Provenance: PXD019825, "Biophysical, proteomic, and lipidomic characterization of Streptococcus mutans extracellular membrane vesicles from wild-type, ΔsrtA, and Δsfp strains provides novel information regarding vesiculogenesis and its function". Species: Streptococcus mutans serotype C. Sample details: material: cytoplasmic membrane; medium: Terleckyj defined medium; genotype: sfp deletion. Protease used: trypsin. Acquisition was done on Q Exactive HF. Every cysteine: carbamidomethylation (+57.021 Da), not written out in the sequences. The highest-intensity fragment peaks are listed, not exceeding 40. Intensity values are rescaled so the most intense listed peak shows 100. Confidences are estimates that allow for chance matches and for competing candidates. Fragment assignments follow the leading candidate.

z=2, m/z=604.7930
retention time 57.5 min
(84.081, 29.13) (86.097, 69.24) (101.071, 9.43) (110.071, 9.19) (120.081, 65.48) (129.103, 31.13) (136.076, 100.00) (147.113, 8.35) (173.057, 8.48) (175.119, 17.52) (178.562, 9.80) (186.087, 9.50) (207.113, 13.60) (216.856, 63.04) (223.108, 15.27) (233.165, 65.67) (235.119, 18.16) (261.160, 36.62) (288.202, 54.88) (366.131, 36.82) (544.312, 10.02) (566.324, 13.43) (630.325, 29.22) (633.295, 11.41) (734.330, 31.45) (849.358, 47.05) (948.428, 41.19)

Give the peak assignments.
175.119: y1
288.202: y2
734.330: y6
849.358: y7
948.428: y8
261.160: b2
233.165: a2
86.097: L/I immonium
120.081: F immonium

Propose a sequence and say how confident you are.
LFVDTDDDIR
Assignment confidence: 99%